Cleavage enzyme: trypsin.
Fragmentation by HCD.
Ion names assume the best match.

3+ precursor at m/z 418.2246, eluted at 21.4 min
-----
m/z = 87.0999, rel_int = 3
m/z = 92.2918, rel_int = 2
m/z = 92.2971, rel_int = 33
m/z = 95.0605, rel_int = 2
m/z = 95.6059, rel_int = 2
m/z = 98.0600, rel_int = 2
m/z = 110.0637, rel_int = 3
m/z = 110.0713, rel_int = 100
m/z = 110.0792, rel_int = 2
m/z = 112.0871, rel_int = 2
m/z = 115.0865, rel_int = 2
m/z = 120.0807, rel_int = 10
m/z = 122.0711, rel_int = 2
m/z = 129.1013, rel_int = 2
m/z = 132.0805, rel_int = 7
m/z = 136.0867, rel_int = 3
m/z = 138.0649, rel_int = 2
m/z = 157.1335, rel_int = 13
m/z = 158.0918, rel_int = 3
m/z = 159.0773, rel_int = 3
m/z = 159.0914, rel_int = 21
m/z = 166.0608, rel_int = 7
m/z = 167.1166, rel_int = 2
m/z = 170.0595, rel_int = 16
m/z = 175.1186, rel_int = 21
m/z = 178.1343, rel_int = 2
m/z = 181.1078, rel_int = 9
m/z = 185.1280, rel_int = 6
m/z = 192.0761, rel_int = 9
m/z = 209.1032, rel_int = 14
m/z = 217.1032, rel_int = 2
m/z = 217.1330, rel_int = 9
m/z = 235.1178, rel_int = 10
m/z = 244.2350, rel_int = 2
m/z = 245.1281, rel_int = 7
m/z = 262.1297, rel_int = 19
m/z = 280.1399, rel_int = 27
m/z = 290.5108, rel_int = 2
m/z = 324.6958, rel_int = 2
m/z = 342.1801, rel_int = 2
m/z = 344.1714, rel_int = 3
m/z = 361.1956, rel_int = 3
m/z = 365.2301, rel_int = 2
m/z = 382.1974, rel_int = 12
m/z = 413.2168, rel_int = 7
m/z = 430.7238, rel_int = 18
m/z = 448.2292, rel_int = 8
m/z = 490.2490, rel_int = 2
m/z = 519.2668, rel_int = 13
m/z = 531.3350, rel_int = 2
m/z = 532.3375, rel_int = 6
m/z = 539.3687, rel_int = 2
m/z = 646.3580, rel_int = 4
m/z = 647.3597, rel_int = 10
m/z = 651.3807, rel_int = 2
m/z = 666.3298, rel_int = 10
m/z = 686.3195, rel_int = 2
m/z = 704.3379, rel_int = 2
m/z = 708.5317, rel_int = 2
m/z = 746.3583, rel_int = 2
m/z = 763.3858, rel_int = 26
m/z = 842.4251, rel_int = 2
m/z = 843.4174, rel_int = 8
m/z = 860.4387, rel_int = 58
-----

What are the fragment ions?
110.0713 → immonium H
112.0871 → immonium R-NH3
120.0807 → immonium F
157.1335 → a2
158.0918 → y1-NH3
159.0773 → internal-AS
159.0914 → immonium W
167.1166 → b2-H2O
175.1186 → y1
181.1078 → internal-AH-CO
185.1280 → b2
209.1032 → internal-AH
217.1330 → internal-PF-CO
235.1178 → internal-HP
245.1281 → internal-PF
280.1399 → internal-AAH
342.1801 → internal-PPF
344.1714 → y2-NH3
361.1956 → y2
382.1974 → y6 2+
413.2168 → internal-PPFA
430.7238 → y7 2+
448.2292 → y3
490.2490 → y8-H2O 2+
519.2668 → y4
666.3298 → y5
746.3583 → y6-NH3
763.3858 → y6
842.4251 → y7-H2O
843.4174 → y7-NH3
860.4387 → y7

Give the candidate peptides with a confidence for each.
LAAHPPFASWR (99%)

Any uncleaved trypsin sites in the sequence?
No, none.

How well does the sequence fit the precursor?
The error is +0.6 ppm, given a calculated m/z of 418.2244.

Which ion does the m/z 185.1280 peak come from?
m/z 185.1280 corresponds to b2, i.e. the first 2 residues (LA), charge 1+.

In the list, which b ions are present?
b2.